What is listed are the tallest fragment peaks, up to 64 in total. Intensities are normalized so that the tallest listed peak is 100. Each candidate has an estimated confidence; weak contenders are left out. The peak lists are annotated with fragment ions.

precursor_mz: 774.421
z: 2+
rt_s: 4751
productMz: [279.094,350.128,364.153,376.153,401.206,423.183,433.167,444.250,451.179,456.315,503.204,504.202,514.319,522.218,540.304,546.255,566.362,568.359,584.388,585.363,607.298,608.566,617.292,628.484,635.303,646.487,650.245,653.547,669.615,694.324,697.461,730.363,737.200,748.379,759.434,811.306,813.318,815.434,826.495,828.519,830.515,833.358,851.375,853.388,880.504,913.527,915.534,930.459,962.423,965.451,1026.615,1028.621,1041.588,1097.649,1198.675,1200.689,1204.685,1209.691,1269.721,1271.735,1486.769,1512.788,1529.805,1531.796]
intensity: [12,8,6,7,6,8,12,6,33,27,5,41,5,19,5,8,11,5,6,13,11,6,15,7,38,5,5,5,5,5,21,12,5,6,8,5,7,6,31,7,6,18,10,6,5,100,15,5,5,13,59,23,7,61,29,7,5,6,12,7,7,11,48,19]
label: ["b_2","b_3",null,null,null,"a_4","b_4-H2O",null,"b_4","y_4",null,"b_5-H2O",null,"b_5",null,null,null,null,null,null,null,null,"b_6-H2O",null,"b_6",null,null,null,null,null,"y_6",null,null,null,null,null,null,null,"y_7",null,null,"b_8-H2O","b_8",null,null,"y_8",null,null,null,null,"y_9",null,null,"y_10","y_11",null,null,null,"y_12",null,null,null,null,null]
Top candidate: DYATAISELQPLVK 0.99
Modified residues: none | Molecular formula: C70H114N16O23 | Monoisotopic mass: 1546.8243 Da | Bonds covered: 8 of 13 | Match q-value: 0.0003 | Precursor neutral mass: 1546.827 Da | Order not fixed by the main ion series: D1-Y2, L9-Q10, P11-K14

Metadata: Proteins were digested with trypsin. Measurements were performed with timsTOF Pro as the instrument.